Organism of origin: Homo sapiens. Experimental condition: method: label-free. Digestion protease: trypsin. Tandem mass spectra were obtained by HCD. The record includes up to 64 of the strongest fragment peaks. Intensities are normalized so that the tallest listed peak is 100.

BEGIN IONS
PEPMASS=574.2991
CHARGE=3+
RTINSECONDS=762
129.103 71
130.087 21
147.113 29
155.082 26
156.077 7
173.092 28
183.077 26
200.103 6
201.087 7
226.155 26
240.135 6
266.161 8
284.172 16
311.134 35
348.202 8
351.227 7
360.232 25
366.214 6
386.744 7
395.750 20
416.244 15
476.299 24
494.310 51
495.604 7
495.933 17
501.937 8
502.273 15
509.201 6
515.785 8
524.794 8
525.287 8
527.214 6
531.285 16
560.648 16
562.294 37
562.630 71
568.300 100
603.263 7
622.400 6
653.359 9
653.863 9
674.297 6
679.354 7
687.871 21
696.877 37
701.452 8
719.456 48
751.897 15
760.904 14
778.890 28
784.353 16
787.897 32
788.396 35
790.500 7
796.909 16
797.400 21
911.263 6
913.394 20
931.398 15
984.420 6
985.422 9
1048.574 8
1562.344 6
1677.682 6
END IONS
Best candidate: EAQSEKEEAPKPLHK [almost certain]
Chemical formula: C74H121N21O26
Theoretical neutral mass: 1719.8792 Da
Precursor mass error: -2.1 ppm
Bond coverage: 11 of 14
Protein match: DNA topoisomerase 2-binding protein 1 (TOPBP1, Q92547)
Residues: 893-907
Protein's organism: Homo sapiens
Peaks accounted for:
568.300,prec-H2O+++
129.103,y1-H2O
494.310,y4
719.456,y6
696.877,y12++
788.396,b14++ M+1
311.134,b3-H2O
787.897,b14++
147.113,y1
778.890,b14-H2O++
173.092,a2
183.077,b2-H2O
226.155,internal PK
360.232,y6++
476.299,y4-H2O
130.087,y1-NH3
687.871,y12-H2O++
395.750,y7++
913.394,b8-H2O
284.172,y2
784.353,b7-H2O
531.285,y14+++
751.897,y13-H2O++
931.398,b8
760.904,y13++
985.422,b9-NH3
653.863,y11++ M+1
653.359,y11++
1048.574,y9
348.202,internal PLH
266.161,y2-H2O
524.794,y9++
515.785,y9-H2O++
790.500,y7
201.087,b2
527.214,b5-H2O
984.420,b9-H2O
200.103,internal AQ
622.400,y5